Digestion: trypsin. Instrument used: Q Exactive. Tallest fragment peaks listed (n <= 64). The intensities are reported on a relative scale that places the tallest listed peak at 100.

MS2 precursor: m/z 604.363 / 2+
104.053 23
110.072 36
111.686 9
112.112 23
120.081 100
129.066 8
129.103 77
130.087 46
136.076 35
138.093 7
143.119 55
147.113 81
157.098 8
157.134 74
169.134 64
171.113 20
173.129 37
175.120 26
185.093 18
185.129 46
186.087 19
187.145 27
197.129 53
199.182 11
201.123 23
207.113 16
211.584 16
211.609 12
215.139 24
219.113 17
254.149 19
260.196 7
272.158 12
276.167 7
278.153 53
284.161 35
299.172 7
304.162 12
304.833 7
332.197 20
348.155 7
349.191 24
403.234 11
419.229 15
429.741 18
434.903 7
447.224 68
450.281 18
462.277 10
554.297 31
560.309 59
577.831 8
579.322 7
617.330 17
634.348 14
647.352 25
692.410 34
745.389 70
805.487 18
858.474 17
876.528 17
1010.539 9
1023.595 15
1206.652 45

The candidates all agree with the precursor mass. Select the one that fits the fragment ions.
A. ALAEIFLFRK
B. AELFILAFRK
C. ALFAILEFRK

Answer: C
Totals of matched b and y ions: 4 for A, 2 for B and 10 for C.

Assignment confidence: 0.99
Explained peaks: 147.113: y1, 450.281: y3, 579.322: y4, 692.410: y5, 805.487: y6, 876.528: y7, 1023.595: y8, 185.129: b2, 332.197: b3, 403.234: b4, 129.103: y1-H2O, 130.087: y1-NH3, 157.134: a2, 120.081: Imm-F